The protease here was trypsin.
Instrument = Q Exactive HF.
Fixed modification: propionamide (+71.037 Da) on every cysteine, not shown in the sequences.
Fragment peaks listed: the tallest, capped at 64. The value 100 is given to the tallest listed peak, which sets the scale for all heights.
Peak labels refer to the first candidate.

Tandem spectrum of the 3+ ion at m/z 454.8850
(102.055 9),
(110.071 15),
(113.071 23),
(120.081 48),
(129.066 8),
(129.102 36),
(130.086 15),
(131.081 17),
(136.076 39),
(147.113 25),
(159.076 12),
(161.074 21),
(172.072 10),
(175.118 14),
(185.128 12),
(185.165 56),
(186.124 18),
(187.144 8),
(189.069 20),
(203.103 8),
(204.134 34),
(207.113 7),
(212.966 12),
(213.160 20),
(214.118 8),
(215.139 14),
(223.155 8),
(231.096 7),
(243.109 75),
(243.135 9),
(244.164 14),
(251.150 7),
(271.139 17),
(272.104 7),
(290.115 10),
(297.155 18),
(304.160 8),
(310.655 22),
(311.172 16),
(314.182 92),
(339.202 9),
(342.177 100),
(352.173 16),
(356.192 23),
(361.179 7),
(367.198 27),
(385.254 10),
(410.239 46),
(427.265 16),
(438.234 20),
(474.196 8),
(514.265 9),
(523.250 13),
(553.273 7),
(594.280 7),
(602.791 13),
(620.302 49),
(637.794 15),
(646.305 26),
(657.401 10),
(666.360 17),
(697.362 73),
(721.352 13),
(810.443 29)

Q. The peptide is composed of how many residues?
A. Peptide length = 12 residues.

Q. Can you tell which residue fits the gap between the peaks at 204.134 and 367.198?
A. Gap: 163.064 | Match: tyrosine (Y) | Residue mass: 163.063

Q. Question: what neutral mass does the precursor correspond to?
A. (m/z − 1.00728) × 3 = 1361.633 Da.

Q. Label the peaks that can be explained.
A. F immonium (120.081), y1-H2O (129.102), y1-NH3 (130.086), a2 (131.081), Y immonium (136.076), y1 (147.113), b2 (159.076), y2-H2O (186.124), y2 (204.134), y3 (367.198), y4 (514.265), y10-NH3++ (594.280), y10++ (602.791), y11-NH3++ (637.794), y11++ (646.305)

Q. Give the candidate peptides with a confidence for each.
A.
* ASFRGDTNFYGK (prob. 0.99)